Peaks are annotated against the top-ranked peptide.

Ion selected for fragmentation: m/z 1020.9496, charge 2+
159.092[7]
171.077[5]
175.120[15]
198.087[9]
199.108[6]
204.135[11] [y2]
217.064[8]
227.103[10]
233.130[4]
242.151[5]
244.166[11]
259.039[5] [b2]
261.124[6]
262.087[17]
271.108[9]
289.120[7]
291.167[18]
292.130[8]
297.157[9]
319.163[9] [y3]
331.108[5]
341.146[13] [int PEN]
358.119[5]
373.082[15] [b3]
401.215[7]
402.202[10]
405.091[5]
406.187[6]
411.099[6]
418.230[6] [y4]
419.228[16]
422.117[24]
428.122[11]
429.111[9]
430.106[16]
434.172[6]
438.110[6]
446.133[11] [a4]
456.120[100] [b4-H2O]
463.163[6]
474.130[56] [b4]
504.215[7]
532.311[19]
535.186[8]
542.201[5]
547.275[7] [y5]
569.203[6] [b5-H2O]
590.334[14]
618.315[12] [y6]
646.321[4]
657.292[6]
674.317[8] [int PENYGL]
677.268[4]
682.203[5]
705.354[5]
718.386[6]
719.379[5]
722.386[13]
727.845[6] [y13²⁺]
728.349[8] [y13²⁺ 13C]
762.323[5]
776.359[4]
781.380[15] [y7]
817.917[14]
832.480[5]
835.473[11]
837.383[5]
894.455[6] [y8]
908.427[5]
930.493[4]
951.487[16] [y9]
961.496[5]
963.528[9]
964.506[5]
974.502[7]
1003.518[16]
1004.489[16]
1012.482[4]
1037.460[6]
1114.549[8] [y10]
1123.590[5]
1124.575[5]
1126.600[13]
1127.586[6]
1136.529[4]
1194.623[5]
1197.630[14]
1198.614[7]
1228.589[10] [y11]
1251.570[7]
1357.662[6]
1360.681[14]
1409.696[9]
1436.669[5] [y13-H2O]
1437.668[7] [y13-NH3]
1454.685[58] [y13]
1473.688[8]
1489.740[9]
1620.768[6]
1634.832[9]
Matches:
- C(+39.99)DNTLPENYGLYAEVDGK - 75%

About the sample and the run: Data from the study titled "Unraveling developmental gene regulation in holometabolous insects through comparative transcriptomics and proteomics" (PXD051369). Sample: Bombyx mori. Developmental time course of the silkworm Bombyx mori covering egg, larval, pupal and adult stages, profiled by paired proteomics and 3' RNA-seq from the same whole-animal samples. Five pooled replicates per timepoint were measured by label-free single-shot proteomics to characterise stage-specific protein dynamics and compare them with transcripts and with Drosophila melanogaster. The sample was digested using trypsin. For these measurements the instrument was Orbitrap Exploris 480 and fragmentation was done by HCD.